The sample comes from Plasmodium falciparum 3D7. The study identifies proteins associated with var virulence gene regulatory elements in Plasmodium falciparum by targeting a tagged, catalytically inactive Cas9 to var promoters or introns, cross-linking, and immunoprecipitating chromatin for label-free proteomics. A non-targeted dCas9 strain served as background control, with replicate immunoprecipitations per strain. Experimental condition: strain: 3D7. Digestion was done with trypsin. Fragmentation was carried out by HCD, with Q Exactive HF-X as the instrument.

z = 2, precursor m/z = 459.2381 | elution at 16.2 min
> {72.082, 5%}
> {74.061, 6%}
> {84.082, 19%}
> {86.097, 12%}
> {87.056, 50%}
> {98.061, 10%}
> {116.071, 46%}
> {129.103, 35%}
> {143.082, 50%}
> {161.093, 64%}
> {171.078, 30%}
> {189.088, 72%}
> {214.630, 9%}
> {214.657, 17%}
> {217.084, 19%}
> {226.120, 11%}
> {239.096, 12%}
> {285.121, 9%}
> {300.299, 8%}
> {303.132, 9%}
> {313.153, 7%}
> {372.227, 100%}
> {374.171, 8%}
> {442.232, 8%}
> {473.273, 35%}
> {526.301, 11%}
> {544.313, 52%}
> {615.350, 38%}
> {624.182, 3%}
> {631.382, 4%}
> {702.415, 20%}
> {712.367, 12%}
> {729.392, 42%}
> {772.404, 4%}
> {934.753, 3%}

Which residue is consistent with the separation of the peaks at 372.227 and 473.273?
A gap of 101.046 fits threonine (T), residue mass 101.048.

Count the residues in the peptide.
Length: 10 residues.

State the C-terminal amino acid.
Lysine, written K.

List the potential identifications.
STNAATPGAK
Probability: 0.99

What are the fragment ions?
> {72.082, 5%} [n/a]
> {74.061, 6%} [T immonium]
> {84.082, 19%} [K-NH3 immonium]
> {86.097, 12%} [n/a]
> {87.056, 50%} [N immonium]
> {98.061, 10%} [n/a]
> {116.071, 46%} [n/a]
> {129.103, 35%} [y1-H2O]
> {143.082, 50%} [int AA]
> {161.093, 64%} [a2]
> {171.078, 30%} [b2-H2O]
> {189.088, 72%} [b2]
> {214.630, 9%} [n/a]
> {214.657, 17%} [n/a]
> {217.084, 19%} [n/a]
> {226.120, 11%} [int PGA]
> {239.096, 12%} [n/a]
> {285.121, 9%} [b3-H2O]
> {300.299, 8%} [n/a]
> {303.132, 9%} [b3]
> {313.153, 7%} [n/a]
> {372.227, 100%} [y4]
> {374.171, 8%} [b4]
> {442.232, 8%} [n/a]
> {473.273, 35%} [y5]
> {526.301, 11%} [y6-H2O]
> {544.313, 52%} [y6]
> {615.350, 38%} [y7]
> {624.182, 3%} [n/a]
> {631.382, 4%} [n/a]
> {702.415, 20%} [n/a]
> {712.367, 12%} [y8-NH3]
> {729.392, 42%} [y8]
> {772.404, 4%} [n/a]
> {934.753, 3%} [n/a]